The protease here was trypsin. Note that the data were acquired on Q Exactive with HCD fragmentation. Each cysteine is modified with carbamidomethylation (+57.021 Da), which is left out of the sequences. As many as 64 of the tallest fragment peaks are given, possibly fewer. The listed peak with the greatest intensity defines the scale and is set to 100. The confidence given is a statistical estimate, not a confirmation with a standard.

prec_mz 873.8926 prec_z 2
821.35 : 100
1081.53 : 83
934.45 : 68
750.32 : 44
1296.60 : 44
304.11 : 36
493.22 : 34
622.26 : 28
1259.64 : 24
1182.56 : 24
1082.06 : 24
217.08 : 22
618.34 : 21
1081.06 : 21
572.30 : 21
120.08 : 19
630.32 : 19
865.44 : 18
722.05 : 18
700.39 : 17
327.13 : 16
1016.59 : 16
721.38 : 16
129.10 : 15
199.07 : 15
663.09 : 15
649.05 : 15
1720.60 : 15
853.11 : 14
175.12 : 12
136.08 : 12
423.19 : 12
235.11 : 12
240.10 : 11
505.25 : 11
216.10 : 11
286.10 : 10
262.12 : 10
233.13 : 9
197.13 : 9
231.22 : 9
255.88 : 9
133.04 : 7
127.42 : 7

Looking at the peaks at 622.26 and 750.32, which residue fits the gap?
The match is glutamine (Q): gap 128.06, residue mass 128.06.

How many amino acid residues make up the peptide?
A total of 15 residues.

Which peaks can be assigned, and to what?
imm(F)	120.08
y1	175.12
internal NT	216.10
internal FN	262.12
b3-H2O	286.10
b3	304.11
y4	493.22
y5	622.26
y6	750.32
y7	821.35
y8	934.45
y10	1182.56
y11	1296.60

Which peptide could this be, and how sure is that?
TSDFNTFLAQEGCTR (very high)

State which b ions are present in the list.
b3.

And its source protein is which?
Cysteine and histidine-rich domain-containing protein 1 (Chordc1, Q9D1P4), residues 199 to 213.

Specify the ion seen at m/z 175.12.
Ion: y1. m/z: 175.12. Corresponds to the last residue (R), charge 1+.